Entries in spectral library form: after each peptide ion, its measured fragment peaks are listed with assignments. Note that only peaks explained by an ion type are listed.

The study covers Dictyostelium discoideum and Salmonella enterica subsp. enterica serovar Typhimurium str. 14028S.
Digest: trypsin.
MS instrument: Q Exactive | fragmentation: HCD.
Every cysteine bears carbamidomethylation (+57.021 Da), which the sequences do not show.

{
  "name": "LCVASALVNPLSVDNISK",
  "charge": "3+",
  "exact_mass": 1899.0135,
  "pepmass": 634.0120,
  "MZ": [129.10, 130.09, 147.11, 234.14, 274.12, 331.14, 461.27, 486.77, 576.29, 602.29, 675.36, 715.37, 762.40, 875.47, 972.53],
  "abundance": [114, 84, 109, 149, 307, 97, 157, 402, 371, 171, 129, 150, 1000, 149, 573],
  "label": ["y1-H2O", "y1-NH3", "y1", "y2", "b2", "int CVA", "y4", "y9^2", "y5", "b6", "y6", "b7", "y7", "y8", "y9"]
}
ID confidence: secure